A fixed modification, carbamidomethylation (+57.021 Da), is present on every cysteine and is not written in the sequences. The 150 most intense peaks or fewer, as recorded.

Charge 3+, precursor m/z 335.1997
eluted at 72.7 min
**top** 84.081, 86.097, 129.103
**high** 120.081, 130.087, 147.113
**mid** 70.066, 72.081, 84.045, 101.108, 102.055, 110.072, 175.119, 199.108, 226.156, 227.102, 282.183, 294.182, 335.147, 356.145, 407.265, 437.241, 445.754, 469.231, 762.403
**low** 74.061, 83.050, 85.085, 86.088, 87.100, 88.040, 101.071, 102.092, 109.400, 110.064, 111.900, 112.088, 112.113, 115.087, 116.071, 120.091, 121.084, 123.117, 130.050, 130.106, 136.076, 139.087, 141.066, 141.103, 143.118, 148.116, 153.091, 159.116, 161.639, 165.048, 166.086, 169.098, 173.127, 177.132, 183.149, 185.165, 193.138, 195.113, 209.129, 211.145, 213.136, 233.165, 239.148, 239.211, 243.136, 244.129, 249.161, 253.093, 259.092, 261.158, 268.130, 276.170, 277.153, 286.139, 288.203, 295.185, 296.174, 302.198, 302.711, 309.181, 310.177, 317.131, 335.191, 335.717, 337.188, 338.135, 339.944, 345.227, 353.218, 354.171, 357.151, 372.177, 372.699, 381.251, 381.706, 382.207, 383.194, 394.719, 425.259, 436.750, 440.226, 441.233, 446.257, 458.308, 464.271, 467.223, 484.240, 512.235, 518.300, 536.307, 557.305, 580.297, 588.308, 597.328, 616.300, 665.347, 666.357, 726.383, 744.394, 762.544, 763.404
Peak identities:
mz,ion
147.113,y1
74.061,y1^2
294.182,y2
407.265,y3
536.307,y4
665.347,y5
762.403,y6
381.706,y6^2
445.754,y7^2
597.328,b5
129.103,y1-H2O
130.087,y1-NH3
276.170,y2-H2O
277.153,y2-NH3
518.300,y4-H2O
744.394,y6-H2O
372.699,y6-H2O^2
436.750,y7-H2O^2
437.241,y7-NH3^2
580.297,b5-NH3
199.108,int PE-CO
226.156,int KP
227.102,int PE
233.165,int LF-CO
243.136,int EL
259.092,int EE
261.158,int LF
338.135,int PEE-H2O
356.145,int PEE
372.177,int EEL
469.231,int PEEL
484.240,int KPEE
616.300,int PEELF
70.066,imm P
84.045,imm E-H2O
84.081,imm K-NH3
86.097,imm L/I
101.108,imm K
102.055,imm E
120.081,imm F
85.085,imm K-NH3 M+1
87.100,imm L/I M+1
121.084,imm F M+1
130.106,y1-H2O M+1
148.116,y1 M+1
295.185,y2 M+1
357.151,int PEE M+1
382.207,y6^2 M+1
446.257,y7^2 M+1
763.404,y6 M+1
Candidate: IKPEELFK
Confidence: 99%
Precursor error: +2.3 ppm | Share of listed intensity explained: 76% | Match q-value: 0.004 | Stretches of unproven order: none

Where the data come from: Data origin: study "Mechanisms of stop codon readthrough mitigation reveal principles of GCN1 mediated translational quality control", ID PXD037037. Species listed for the study: Caenorhabditis elegans and Homo sapiens. Digestion was done with trypsin. Instrument: Q Exactive HF (fragmentation by HCD).